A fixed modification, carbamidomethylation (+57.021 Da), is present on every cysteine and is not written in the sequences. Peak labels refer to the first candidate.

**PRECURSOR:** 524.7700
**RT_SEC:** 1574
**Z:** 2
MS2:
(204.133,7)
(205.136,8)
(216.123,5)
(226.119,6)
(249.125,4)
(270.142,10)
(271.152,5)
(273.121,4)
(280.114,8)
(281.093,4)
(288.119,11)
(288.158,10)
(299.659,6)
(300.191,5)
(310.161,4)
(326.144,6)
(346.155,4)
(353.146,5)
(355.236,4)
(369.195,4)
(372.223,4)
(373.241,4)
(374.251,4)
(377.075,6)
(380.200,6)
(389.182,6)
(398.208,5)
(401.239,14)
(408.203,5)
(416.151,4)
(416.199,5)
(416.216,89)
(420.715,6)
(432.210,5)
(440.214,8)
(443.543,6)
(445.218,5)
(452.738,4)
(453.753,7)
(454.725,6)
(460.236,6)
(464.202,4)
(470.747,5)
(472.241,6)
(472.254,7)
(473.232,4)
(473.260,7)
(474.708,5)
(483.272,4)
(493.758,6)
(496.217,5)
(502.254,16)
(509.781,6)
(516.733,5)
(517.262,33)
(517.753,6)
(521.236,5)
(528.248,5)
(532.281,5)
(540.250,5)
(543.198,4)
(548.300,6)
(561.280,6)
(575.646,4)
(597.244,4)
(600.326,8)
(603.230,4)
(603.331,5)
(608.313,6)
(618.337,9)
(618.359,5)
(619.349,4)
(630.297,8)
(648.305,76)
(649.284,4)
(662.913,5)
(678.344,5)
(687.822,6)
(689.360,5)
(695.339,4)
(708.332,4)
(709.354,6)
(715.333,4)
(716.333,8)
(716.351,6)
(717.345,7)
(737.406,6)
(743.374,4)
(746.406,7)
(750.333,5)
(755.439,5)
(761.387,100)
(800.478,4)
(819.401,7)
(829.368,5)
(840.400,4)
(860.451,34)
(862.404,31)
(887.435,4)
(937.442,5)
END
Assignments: 761.387 is y7, 416.216 is y4, 648.305 is y6, 860.451 is y8, 517.262 is y5, 401.239 is b4, 270.142 is b3-18, 288.158 is b3, 630.297 is y6-18, 204.133 is y2, 300.191 is int(SVL), 398.208 is y4-18, 532.281 is b5, 743.374 is y7-18
ID: TSVLMTPDGK
Assignment confidence: confident
Mass error: -1.5 ppm
Matched intensity: 45%
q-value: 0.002
From protein: Isocitrate dehydrogenase [NADP] (CCNA_02607, A0A0H3C9I5)
Residues: 290-299
Protein's organism: Caulobacter vibrioides
Measured neutral mass: 1047.525 Da
Residues whose order the peaks leave open: T1-S2, P7-D8, G9-K10

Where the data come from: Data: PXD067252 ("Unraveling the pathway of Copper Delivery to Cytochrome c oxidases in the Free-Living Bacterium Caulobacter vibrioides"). Species: Caulobacter vibrioides NA1000. Recorded for this sample: strain: NA1000; material: whole cells. Proteolysis: trypsin. Spectrometer: timsTOF Pro.